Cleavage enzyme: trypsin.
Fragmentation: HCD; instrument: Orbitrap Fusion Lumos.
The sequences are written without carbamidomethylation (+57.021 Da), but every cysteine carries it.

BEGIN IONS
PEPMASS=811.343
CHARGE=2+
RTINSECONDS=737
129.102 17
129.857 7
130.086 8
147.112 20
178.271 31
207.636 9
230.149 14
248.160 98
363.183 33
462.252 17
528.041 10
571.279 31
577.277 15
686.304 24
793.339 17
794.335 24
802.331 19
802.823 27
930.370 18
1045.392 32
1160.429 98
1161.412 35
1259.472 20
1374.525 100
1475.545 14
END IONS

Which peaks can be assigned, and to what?
129.102 = y1-H2O; 130.086 = y1-NH3; 147.112 = y1; 230.149 = y2-H2O; 248.160 = y2; 363.183 = y3; 462.252 = y4; 571.279 = b5; 577.277 = y5; 686.304 = b6; 802.331 = prec-H2O(2+); 802.823 = prec-NH3(2+); 930.370 = b8; 1045.392 = b9; 1160.429 = b10; 1259.472 = b11; 1374.525 = b12; 1475.545 = b13

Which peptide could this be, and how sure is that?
{"RVAEDDEDDDVDTK": 0.99}

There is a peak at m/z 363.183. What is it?
m/z 363.183 is due to y3, that is, the last 3 residues (DTK), charge 1+.

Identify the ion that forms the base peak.
The identity of the m/z 1374.525 peak is b12: the first 12 residues (RVAEDDEDDDVD), charge 1+.

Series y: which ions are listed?
y1, y2, y3, y4 and y5.

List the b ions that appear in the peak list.
b5, b6, b8, b9, b10, b11, b12 and b13.